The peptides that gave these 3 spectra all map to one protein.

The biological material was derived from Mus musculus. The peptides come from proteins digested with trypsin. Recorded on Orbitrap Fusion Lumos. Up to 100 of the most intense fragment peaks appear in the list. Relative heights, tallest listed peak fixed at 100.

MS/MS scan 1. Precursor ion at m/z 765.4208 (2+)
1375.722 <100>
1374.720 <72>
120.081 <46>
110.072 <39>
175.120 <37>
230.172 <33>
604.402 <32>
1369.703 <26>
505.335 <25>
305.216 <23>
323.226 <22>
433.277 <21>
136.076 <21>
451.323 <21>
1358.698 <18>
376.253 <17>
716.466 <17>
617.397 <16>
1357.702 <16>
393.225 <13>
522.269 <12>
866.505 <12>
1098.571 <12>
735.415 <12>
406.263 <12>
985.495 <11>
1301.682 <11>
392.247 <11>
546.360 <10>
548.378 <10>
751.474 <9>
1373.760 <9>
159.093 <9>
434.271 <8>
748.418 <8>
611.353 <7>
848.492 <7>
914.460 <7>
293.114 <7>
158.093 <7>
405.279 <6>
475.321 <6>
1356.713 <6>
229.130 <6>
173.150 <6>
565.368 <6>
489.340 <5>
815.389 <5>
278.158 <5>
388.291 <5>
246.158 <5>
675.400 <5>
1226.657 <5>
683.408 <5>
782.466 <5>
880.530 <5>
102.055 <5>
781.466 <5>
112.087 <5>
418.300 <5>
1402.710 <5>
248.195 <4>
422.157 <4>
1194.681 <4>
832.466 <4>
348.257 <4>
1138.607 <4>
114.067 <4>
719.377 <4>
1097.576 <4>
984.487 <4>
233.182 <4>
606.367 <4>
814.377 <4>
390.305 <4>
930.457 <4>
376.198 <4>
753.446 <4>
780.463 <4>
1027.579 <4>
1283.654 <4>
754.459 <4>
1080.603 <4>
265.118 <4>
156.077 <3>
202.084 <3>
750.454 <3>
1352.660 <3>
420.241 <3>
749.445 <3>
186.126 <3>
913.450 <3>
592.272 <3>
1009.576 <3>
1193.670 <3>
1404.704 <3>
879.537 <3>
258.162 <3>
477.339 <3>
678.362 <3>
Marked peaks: 175.120 [y1], 246.158 [y2], 393.225 [y3], 522.269 [y4], 814.377 [y6], 913.450 [y7], 984.487 [y8], 1097.576 [y9], 433.277 [b1], 546.360 [b2], 617.397 [b3], 716.466 [b4], 879.537 [b5], 158.093 [y1-NH3], 229.130 [y2-NH3], 376.198 [y3-NH3], 405.279 [a1], 422.157 [internal YEE], 102.055 [immonium E], 112.087 [immonium R-NH3], 120.081 [immonium F], 136.076 [immonium Y], 305.216 [cleaved tag]
Interpretation: [TMTpro]-QLAVYEEFAR 99%

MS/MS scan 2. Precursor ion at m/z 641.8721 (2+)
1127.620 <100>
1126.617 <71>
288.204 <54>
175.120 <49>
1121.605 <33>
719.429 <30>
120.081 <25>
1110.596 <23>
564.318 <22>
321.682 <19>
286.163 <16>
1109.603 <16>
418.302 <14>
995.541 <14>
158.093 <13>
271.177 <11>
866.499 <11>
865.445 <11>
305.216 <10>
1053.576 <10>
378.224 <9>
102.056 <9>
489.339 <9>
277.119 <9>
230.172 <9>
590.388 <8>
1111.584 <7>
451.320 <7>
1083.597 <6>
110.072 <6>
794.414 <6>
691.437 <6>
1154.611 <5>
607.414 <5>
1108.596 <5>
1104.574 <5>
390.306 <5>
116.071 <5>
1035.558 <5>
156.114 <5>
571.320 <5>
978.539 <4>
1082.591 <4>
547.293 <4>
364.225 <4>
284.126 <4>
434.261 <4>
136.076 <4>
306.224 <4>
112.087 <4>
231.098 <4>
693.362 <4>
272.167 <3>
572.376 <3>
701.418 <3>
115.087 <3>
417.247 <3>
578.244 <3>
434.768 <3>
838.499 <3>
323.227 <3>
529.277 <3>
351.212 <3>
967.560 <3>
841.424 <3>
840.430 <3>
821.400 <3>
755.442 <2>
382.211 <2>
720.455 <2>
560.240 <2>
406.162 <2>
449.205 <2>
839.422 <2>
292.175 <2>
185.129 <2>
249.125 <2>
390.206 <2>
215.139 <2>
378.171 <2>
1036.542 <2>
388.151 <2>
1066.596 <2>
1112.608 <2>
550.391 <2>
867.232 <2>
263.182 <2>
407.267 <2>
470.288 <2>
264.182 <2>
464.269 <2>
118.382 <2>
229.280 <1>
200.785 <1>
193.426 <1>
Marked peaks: 175.120 [y1], 288.204 [y2], 417.247 [y3], 564.318 [y4], 693.362 [y5], 794.414 [y6], 865.445 [y7], 418.302 [b1], 489.339 [b2], 590.388 [b3], 719.429 [b4], 866.499 [b5], 995.541 [b6], 158.093 [y1-NH3], 271.177 [y2-NH3], 547.293 [y4-NH3], 572.376 [b3-H2O], 701.418 [b4-H2O], 390.306 [a1], 691.437 [a4], 838.499 [a5], 378.171 [internal TEF], 388.151 [internal EFE-H2O], 390.206 [internal FEL], 406.162 [internal EFE], 449.205 [internal ATEF], 102.056 [immonium E], 112.087 [immonium R-NH3], 120.081 [immonium F], 305.216 [cleaved tag]
Interpretation: [TMTpro]-LATEFELR 99%

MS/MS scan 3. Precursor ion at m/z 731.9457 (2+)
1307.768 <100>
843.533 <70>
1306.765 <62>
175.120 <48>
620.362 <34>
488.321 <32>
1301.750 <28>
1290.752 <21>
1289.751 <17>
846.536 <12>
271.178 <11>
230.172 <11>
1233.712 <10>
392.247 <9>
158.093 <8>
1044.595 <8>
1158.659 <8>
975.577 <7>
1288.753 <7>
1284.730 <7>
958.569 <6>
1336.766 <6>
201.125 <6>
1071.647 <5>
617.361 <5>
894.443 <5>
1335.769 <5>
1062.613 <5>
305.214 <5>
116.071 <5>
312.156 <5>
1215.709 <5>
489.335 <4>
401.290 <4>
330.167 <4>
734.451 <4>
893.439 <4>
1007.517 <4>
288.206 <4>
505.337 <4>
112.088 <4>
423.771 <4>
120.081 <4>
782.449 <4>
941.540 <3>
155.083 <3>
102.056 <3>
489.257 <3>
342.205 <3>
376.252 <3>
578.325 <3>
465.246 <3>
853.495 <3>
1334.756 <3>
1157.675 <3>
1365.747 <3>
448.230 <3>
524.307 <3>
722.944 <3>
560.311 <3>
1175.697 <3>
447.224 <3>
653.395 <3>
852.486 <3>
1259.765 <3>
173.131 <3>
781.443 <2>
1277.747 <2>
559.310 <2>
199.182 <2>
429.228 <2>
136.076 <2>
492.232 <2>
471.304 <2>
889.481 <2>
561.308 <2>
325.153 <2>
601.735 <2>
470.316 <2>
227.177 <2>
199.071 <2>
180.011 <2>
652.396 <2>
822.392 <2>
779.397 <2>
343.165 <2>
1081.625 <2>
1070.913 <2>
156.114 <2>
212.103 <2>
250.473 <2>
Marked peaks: 175.120 [y1], 288.206 [y2], 401.290 [y3], 488.321 [y4], 617.361 [y5], 843.533 [y7], 958.569 [y8], 1071.647 [y9], 392.247 [b1], 505.337 [b2], 620.362 [b3], 846.536 [b5], 975.577 [b6], 1062.613 [b7], 1175.697 [b8], 1288.753 [b9], 158.093 [y1-NH3], 271.178 [y2-NH3], 470.316 [y4-H2O], 471.304 [y4-NH3], 941.540 [y8-NH3], 1044.595 [b7-H2O], 1157.675 [b8-H2O], 722.944 [prec-H2O++], 173.131 [internal SL-CO], 199.182 [internal LI-CO], 201.125 [internal SL], 227.177 [internal LI], 312.156 [internal IES-H2O], 330.167 [internal IES], 342.205 [internal LDL], 102.056 [immonium E], 112.088 [immonium R-NH3], 305.214 [cleaved tag]
Interpretation: [TMTpro]-SLDLIESLLR 99%

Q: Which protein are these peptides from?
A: CCR4-NOT transcription complex subunit 1 (Cnot1, Q6ZQ08).